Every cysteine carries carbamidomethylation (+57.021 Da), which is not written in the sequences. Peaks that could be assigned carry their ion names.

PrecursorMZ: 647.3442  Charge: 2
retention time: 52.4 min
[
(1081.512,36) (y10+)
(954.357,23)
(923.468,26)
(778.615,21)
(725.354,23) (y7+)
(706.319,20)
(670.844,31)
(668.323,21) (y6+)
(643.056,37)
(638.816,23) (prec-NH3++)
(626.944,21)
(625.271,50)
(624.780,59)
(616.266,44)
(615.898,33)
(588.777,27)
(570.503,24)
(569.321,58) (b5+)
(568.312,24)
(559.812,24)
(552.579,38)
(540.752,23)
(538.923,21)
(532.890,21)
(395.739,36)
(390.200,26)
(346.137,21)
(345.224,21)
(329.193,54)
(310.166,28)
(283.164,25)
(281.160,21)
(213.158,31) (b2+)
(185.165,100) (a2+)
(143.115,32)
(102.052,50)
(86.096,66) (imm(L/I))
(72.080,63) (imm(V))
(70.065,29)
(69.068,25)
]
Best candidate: LVDQLGDAFSTK
Conf.: very likely
Modifications: none; Molecular formula: C57H92N14O20; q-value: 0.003; From protein: Xylulose kinase (L484_025515, W9RWY8); Protein positions: 857-868; Stretches of unproven order: L1-V2, D3-L5, D7-K12

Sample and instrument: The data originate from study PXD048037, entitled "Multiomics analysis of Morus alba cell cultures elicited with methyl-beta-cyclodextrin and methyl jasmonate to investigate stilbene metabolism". Sample from Morus alba. Protease for the digest: trypsin. The instrument was 6550 iFunnel Q-TOF LC/MS, and the fragmentation method was CID.